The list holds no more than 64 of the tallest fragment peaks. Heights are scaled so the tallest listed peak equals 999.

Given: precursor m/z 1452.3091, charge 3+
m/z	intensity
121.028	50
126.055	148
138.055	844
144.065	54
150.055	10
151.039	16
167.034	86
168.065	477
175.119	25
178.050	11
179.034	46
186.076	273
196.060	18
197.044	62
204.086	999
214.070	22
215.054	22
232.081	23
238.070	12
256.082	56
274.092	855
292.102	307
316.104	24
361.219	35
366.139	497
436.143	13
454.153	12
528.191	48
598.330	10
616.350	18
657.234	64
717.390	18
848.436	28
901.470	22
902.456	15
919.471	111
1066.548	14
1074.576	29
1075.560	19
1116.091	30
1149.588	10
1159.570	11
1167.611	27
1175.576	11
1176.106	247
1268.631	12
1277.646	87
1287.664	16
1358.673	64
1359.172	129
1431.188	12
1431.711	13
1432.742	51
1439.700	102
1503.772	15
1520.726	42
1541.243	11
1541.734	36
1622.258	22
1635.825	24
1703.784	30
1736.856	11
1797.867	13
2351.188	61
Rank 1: unassigned

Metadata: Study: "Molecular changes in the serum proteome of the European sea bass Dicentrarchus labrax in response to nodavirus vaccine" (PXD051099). The material is from Dicentrarchus labrax. Recorded for this sample: material: blood serum. Cleaved with trypsin. The instrument in this experiment was Orbitrap Exploris 480.